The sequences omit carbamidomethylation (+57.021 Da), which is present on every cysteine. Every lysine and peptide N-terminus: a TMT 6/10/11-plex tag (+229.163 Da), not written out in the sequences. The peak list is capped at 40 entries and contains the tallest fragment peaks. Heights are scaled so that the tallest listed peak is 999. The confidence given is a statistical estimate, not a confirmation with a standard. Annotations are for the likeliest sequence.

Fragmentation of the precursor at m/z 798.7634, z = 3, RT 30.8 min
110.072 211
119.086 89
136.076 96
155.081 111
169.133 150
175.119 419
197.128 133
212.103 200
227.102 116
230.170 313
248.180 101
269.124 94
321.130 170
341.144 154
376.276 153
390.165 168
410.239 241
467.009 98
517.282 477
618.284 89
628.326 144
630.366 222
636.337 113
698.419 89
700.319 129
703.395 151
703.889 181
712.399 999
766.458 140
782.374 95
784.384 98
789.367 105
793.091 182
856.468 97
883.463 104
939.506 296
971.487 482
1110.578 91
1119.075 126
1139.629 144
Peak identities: 110.072 is imm(H), 175.119 is y_1+, 227.102 is int(PE), 230.170 is tag ion, 517.282 is b_3+, 628.326 is b_9++, 630.366 is b_4+, 703.395 is y_13-H2O++, 703.889 is y_13-NH3++, 712.399 is y_13++, 793.091 is precursor-NH3+++, 856.468 is b_6+, 939.506 is y_17++, 971.487 is b_7+, 1110.578 is b_19++, 1139.629 is y_11+
Top hit: TADIPEDQRPSVFIGGVAHR (90%)
Mods: only the fixed ones
Formula: C102[13C]4H169N30[15N]O32
Calculated monoisotopic mass: 2393.2654 Da
Mass error: +1.2 ppm
Explained intensity: 60%
Backbone bonds with an ion: 6 of 19
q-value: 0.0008
Precursor neutral mass: 2393.268 Da
Order not fixed by the main ion series: T1-D3, P5-E6, Q8-R9, P10-H19

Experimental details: Sample origin: Oceanidesulfovibrio marinus. Peptides were generated by digestion with trypsin. Recorded with HCD fragmentation (instrument: Q Exactive Plus).